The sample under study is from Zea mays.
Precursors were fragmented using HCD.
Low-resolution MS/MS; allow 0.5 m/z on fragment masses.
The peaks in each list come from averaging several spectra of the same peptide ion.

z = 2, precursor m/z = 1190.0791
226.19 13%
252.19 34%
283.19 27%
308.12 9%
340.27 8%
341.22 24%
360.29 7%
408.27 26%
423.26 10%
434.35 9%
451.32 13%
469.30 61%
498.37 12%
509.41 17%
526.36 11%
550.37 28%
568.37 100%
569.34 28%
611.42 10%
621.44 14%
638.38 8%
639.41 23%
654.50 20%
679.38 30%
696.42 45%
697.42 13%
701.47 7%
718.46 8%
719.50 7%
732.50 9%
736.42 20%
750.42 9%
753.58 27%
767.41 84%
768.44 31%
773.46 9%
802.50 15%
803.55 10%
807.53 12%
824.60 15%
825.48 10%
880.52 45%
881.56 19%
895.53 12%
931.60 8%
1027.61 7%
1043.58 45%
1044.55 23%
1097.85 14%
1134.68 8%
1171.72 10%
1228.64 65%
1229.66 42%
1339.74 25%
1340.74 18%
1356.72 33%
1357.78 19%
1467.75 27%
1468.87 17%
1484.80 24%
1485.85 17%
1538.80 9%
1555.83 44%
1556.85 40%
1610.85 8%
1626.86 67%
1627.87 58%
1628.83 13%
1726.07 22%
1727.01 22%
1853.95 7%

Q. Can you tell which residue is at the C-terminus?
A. Residue: lysine (K).

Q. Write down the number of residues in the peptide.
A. 22 residues in total.

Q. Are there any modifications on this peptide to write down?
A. Yes. What should be reported: carbamidomethylation on C19.

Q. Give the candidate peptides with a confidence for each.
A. NAPATAQVAAQQGQYLAQC[+57.0215]FNK, 99%

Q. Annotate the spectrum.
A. {"283.19": "b3", "408.27": "y3", "498.37": "a6", "509.41": "b6-NH3", "526.36": "b6", "550.37": "y4-H2O", "568.37": "y4", "569.34": "y4 13C", "654.50": "b7", "696.42": "y5", "697.42": "y5 13C", "736.42": "b8-NH3", "750.42": "y6-NH3", "753.58": "b8", "767.41": "y6", "768.44": "y6 13C", "807.53": "b9-NH3", "824.60": "b9", "825.48": "b9 13C", "880.52": "y7", "881.56": "y7 13C", "895.53": "b10", "1043.58": "y8", "1044.55": "y8 13C", "1097.85": "y20²⁺", "1134.68": "b12-NH3", "1171.72": "y9", "1228.64": "y10", "1229.66": "y10 13C", "1339.74": "y11-NH3", "1340.74": "y11-NH3 13C", "1356.72": "y11", "1357.78": "y11 13C", "1467.75": "y12-NH3", "1468.87": "y12-NH3 13C", "1484.80": "y12", "1485.85": "y12 13C", "1538.80": "y13-NH3", "1555.83": "y13", "1556.85": "y13 13C", "1626.86": "y14", "1627.87": "y14 13C", "1726.07": "y15", "1727.01": "y15 13C", "1853.95": "y16"}

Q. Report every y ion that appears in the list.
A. y3, y4, y5, y6, y7, y8, y9, y10, y11, y12, y13, y14, y15, y16 and y20.

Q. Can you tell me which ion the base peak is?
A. m/z 568.37: y4, the last 4 residues (CFNK), charge 1+.